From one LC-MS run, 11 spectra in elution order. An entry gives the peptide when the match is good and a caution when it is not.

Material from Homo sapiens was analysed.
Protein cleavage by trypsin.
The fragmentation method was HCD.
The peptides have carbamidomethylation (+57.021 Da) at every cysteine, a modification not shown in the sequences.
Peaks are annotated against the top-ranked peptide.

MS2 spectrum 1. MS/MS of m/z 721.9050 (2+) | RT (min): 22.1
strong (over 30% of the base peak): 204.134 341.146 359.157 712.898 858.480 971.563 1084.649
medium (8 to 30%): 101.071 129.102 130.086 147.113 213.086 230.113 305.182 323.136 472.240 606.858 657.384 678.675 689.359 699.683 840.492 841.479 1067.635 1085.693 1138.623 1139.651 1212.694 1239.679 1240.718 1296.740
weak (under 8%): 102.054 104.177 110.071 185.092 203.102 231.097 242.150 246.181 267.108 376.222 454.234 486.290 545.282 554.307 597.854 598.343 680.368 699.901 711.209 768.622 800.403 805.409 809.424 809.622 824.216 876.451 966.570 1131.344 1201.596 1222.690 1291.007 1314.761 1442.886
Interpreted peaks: y1 +K 147.113, y2 +G 204.134, y3 +T 305.182, y4 +A 376.222, y8 858.480, y9 +L 971.563, y9++ 486.290, y10 +I 1084.649, y11++ +Q 606.858, y12++ +T 657.384, b2 +ET 231.097, b3 +Q 359.157, b4 +I 472.240, b10 1138.623, b11 +T 1239.679, y1-H2O 129.102, y1-NH3 130.086, y11-H2O++ 597.854, y11-NH3++ 598.343, y12-NH3 1296.740, b2-H2O 213.086, b3-H2O 341.146, b4-H2O 454.234, a1 102.054, a2 203.102, p-H2O++ 712.898, TQ internal 230.113, QI internal 242.150, PRQTA internal 554.307, immonium Q 101.071
ID: ETQILPRQTATGK (confidence 99%)
Modifications: none
Elemental formula: C61H107N19O21
Organism: Homo sapiens
Precursor neutral mass: 1441.795 Da

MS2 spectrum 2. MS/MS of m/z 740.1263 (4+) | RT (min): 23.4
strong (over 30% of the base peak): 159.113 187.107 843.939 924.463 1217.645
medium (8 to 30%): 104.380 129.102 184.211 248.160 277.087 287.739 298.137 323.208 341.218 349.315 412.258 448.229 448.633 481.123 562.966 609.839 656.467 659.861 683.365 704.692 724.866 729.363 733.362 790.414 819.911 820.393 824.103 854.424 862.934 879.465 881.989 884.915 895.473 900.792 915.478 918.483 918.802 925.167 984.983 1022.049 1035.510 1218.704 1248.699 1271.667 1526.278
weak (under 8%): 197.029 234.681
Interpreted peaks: y3 +PPK 341.218, y4 +A 412.258, y9++ 448.229, y12 +PPK 1217.645, y13++ +T 659.861, y17++ 843.939, y17+++ 562.966, y18++ +A 879.465, y25+++ 824.103, y27+++ +TE 900.792, y28+++ +A 924.463, b2 +SV 187.107, b17++ 820.393, y1-H2O 129.102, y3-H2O 323.208, a2 159.113
ID: SVATEERAAPSTAPAEATPPKPGEAEAPPK (confidence 90%)
Modifications: none
Elemental formula: C127H205N35O46
Organism: Homo sapiens
Precursor neutral mass: 2956.476 Da

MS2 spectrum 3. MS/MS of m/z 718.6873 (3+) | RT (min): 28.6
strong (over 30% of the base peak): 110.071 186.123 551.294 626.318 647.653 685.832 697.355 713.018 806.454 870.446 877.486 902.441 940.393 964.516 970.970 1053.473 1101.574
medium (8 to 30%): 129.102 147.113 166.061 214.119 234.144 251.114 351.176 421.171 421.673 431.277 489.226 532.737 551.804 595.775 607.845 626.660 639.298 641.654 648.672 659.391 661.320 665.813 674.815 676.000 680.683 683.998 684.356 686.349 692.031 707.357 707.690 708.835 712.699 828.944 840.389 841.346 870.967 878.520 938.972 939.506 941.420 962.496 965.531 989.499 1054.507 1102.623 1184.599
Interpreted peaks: y1 +K 147.113, y4 +GAR 431.277, y6 +EV 659.391, y7 +F 806.454, y8 +A 877.486, y9 +S 964.516, y10 +H 1101.574, y10++ 551.294, y11++ +L 607.845, y16++ 902.441, y17++ +H 970.970, y17+++ 647.653, b2 +NV 214.119, b3 +H 351.176, b7++ 421.171, b8 +V 940.393, b9 +L 1053.473, b10++ +H 595.775, b11++ +S 639.298, b12++ +A 674.815, y1-H2O 129.102, y16-CH4SO++ 870.446, y17-CH4SO++ 938.972, b12-H2O++ 665.813, a2 186.123, p-CH4SO+++ 697.355, p-NH3+++ 713.018, immonium H 110.071
ID: NVHM[+15.9949]NDNVLHSAFEVGARK (confidence 99%)
Modifications: oxidation on M4
Elemental formula: C91H144N30O29S
Organism: Homo sapiens
Precursor neutral mass: 2153.040 Da

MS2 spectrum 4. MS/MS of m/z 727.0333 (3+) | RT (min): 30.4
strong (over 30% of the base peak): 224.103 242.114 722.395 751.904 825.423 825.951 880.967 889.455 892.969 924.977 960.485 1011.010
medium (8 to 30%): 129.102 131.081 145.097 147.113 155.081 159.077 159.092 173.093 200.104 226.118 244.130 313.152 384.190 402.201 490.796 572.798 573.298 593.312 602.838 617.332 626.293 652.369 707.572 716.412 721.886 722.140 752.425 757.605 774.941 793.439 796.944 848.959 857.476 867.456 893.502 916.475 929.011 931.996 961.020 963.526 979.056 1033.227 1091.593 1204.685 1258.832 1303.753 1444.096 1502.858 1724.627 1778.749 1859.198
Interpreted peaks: y1 +K 147.113, y11++ 652.369, y13++ +AQ 751.904, y14++ +M[+15.9949] 825.423, y15++ +Q 889.455, y16++ +A 924.977, y17++ +A 960.485, y18++ +T 1011.010, b2 +GT 159.077, b5 +TAA 402.201, y1-H2O 129.102, y16-CH4SO++ 892.969, y16-NH3++ 916.475, b3-H2O 242.114, b4-H2O 313.152, b5-H2O 384.190, a2 131.081, TA-CO internal 145.097, TA-H2O internal 155.081, TA internal 173.093, AQ internal 200.104, TAA-H2O internal 226.118, TAA internal 244.130
ID: GTTAAQM[+15.9949]AQVLQFNRDQGVK (confidence 90%)
Modifications: oxidation on M7
Elemental formula: C91H151N29O31S
Organism: Homo sapiens
Precursor neutral mass: 2178.078 Da

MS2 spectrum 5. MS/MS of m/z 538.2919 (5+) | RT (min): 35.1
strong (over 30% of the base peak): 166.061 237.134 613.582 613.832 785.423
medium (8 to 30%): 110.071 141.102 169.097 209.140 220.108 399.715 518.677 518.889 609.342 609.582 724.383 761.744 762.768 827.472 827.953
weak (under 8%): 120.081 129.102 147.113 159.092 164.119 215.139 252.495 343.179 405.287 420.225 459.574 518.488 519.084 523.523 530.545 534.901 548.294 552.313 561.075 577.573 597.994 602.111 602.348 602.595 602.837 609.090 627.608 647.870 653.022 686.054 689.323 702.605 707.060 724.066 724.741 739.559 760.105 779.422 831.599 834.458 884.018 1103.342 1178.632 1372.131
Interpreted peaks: y1 +K 147.113, y3 +SW 420.225, y4 +Q 548.294, y5++ +H 343.179, y6++ +L 399.715, y16+++ 653.022, y19+++ +LNV 761.744, y20+++ +A 785.423, b2 +VH 237.134, y1-H2O 129.102, a2 209.140, immonium H 110.071, immonium W 159.092
ID: VHPALNVSTRTSERLLDLHQSWK (confidence 90%)
Modifications: none
Elemental formula: C118H191N37O35
Organism: Homo sapiens
Precursor neutral mass: 2686.423 Da

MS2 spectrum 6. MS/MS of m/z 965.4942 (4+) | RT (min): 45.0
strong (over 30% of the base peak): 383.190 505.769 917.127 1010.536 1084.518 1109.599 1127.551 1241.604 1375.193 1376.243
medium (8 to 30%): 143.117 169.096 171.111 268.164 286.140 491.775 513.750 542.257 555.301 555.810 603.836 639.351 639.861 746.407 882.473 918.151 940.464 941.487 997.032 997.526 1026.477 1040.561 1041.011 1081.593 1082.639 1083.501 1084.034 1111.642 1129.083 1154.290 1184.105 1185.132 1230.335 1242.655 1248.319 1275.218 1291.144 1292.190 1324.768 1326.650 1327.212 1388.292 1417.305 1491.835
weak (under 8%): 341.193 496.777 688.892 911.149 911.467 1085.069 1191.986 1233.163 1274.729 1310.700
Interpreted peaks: y3 +HGK 341.193, y10 1026.477, y10++ 513.750, y11 +G 1083.501, y11++ 542.257, y19++ 940.464, y22++ +SSL 1084.034, y23++ +S 1127.551, y24++ +I 1184.105, y25++ +D 1241.604, y26++ +V 1291.144, y27++ +A 1326.650, y28++ +P 1375.193, y28+++ 917.127, b2 +GL 171.111, b3 +D 286.140, b10 882.473, b11 +Q 1010.536, b11++ 505.769, b12 +V 1109.599, b12++ 555.301, b13++ +P 603.836, b14++ +A 639.351, b15++ +V 688.892, b16++ +D 746.407, a2 143.117, PA internal 169.096, VPA internal 268.164, PAVD internal 383.190
ID: GLDLGGRGGVQVPAVDISSSLGGRAVEVQGPSLESGDHGK picked at isotope +1 (confidence 90%)
Modifications: none
Elemental formula: C162H269N51O58
Organism: Homo sapiens
Precursor neutral mass: 3857.948 Da (M+1 peak)

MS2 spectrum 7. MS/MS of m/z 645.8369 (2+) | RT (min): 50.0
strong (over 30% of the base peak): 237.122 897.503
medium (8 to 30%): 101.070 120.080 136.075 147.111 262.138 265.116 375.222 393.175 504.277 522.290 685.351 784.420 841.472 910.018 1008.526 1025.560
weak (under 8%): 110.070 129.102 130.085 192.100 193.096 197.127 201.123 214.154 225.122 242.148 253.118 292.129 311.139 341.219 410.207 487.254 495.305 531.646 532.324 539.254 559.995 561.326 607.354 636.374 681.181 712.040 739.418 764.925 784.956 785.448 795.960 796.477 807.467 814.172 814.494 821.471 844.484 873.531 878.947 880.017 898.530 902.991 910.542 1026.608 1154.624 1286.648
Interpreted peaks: y1 +K 147.111, y2 +D 262.138, y3 +L 375.222, y4 +F 522.290, y5 +Y 685.351, y6 +V 784.420, y7 +L 897.503, y8 +Q 1025.560, b2 +TY 265.116, b3 +Q 393.175, y1-H2O 129.102, y1-NH3 130.085, y4-H2O 504.277, y8-NH3 1008.526, a2 237.122, QL-CO internal 214.154, QL internal 242.148, YQ internal 292.129, YF internal 311.139, QLV internal 341.219, VYF internal 410.207, immonium Q 101.070, immonium F 120.080, immonium Y 136.075
ID: TYQLVYFLDK picked at isotope +1 (confidence 90%)
Modifications: none
Elemental formula: C63H92N12O17
Organism: Homo sapiens
Precursor neutral mass: 1289.659 Da (M+1 peak)

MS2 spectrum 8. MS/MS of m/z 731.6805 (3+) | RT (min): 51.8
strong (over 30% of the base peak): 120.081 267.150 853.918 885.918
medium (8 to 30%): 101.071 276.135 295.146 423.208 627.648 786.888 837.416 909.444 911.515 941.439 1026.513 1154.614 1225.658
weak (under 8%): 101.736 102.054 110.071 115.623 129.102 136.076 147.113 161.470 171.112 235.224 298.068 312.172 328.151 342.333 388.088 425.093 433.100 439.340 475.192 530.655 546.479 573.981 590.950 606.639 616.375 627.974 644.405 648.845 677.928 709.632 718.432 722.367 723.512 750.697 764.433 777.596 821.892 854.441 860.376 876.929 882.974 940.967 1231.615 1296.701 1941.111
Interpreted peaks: y1 +K 147.113, y5 764.433, y7 +DF 1026.513, y14++ 885.918, y14+++ 590.950, b2 +FF 295.146, b3 +Q 423.208, y1-H2O 129.102, y14-CH4SO++ 853.918, y14-H2O++ 876.929, y15-NH3++ 941.439, a2 267.150, FQ internal 276.135, PTE internal 328.151, immonium Q 101.071, immonium E 102.054, immonium F 120.081
ID: FFQPTEM[+15.9949]AAQDFFQRWK (confidence 80%) or FFQPTEMASQDFFQRWK (confidence 5%)
The evidence is split between these peptides.
Precursor neutral mass: 2192.020 Da

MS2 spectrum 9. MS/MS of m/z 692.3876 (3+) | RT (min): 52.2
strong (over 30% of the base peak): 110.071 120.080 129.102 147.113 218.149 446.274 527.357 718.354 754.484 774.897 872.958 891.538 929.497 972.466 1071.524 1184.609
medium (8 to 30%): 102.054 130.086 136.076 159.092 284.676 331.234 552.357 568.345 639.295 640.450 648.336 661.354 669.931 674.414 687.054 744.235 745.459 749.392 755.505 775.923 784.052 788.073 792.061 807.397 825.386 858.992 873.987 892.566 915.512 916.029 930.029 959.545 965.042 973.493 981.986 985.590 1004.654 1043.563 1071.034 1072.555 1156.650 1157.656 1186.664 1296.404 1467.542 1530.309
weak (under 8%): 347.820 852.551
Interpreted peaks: y1 +K 147.113, y2 +A 218.149, y3 +L 331.234, y5 +PV 527.357, y6 +L 640.450, y7 +N 754.484, y8 +H 891.538, y8++ 446.274, y10++ +VI 552.357, b5 639.295, b7 +VS 825.386, b8 +F 972.466, b9 +V 1071.524, b10 +I 1184.609, b12++ +HN 718.354, b13++ +L 774.897, b15++ +PV 872.958, b16++ +L 929.497, y1-H2O 129.102, y1-NH3 130.086, immonium E 102.054, immonium H 110.071, immonium F 120.080
ID: [-17.0265]-QQRNEVSFVIHNLPVLAK (confidence 99%)
Modifications: cyclisation to pyroglutamate on the N-terminus
Elemental formula: C94H151N27O26
Organism: Homo sapiens
Precursor neutral mass: 2074.141 Da

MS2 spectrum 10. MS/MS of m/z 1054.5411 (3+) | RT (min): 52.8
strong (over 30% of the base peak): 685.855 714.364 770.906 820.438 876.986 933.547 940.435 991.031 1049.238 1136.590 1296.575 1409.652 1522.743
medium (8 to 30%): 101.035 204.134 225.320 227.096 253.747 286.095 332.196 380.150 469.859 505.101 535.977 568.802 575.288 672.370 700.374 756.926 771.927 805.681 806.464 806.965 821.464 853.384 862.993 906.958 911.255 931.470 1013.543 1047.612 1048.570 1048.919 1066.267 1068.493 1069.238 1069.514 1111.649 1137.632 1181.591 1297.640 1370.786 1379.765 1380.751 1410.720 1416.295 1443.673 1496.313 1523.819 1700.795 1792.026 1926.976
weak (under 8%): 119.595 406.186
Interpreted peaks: y2 +GK 204.134, y3 +Q 332.196, y6 +GDA 575.288, y8 +YD 853.384, y12 1296.575, y13 +L 1409.652, y14 +L 1522.743, b10 1136.590, b10++ 568.802, b12++ +PH 685.855, b13++ +G 714.364, b14++ +L 770.906, b15++ +V 820.438, b16++ +L 876.986, b18++ +LD 991.031
ID: NGSFANLRIYPHGLVLLDLQSYDGDAQGK (confidence 90%)
Modifications: none
Elemental formula: C141H217N39O44
Organism: Homo sapiens
Precursor neutral mass: 3160.601 Da

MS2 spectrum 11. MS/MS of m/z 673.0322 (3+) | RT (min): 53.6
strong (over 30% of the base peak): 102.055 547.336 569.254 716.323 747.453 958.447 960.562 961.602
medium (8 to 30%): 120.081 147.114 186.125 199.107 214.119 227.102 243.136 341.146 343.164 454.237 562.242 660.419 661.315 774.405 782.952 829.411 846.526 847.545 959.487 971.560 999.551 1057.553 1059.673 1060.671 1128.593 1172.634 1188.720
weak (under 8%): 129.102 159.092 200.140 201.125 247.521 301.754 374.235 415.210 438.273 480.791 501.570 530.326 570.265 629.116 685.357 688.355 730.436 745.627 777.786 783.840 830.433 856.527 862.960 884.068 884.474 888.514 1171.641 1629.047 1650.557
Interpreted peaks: y1 +K 147.114, y4 +PRF 547.336, y5 +L 660.419, y6 +S 747.453, y6++ 374.235, y7 +V 846.526, y8 +N 960.562, y8++ 480.791, y9++ +V 530.326, b2 +PE 227.102, b3 +N 341.146, b4 +L 454.237, b5 +D 569.254, b6 +F 716.323, b7 +I 829.411, b8 +E 958.447, y1-H2O 129.102, y6-NH3 730.436, y10-NH3 1171.641, a2 199.107, VN-CO internal 186.125, SL internal 201.125, VN internal 214.119, IE internal 243.136, NLD internal 343.164, immonium E 102.055, immonium F 120.081
ID: PENLDFIEVNVSLPRFK (confidence 99%)
Modifications: none
Elemental formula: C93H145N23O27
Organism: Homo sapiens
Precursor neutral mass: 2016.075 Da